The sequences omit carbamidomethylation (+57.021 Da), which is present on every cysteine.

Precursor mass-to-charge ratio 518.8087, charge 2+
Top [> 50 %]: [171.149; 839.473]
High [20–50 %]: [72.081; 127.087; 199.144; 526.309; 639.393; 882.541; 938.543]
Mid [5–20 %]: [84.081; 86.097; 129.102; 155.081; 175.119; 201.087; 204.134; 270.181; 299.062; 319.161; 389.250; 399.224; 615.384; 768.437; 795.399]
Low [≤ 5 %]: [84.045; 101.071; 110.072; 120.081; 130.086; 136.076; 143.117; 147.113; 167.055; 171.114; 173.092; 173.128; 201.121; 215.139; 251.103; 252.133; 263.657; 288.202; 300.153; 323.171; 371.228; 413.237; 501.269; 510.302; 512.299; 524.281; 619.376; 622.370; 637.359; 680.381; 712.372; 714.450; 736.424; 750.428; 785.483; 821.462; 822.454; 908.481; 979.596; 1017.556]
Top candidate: GPPAVGQALVK
Chance of being right: 99%
Next best: none
Mods: none; Calculated monoisotopic mass: 1035.6077 Da; Share of listed intensity explained: 28%; Bond coverage: 6 of 10; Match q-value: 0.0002; Precursor neutral mass: 1035.603 Da; Order not shown by the fragments: G6-V10
Fragment matches: y1 = 147.113, y6 = 615.384, y7 = 714.450, y8 = 785.483, y9 = 882.541, y10 = 979.596, b2 = 155.081, b3 = 252.133, b4 = 323.171, y1-H2O = 129.102, y1-NH3 = 130.086, a2 = 127.087, precursor-NH3^2 = 510.302, int PAVGQA = 524.281, imm V = 72.081, imm Q-NH3 = 84.045, imm K-NH3 = 84.081, imm L/I = 86.097, imm Q = 101.071

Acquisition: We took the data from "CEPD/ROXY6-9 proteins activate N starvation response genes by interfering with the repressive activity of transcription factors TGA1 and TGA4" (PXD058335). Sample origin: Arabidopsis thaliana. Conditions of this sample: strain: Col-0; material: root; treatment: biotin 150 µM, 1 h; extract: streptavidin pull-down of biotinylated proteins. Enzyme used for proteolysis: trypsin. The spectra were recorded on Q Exactive HF. Charge deconvolution was applied to those fragments whose charge was readable.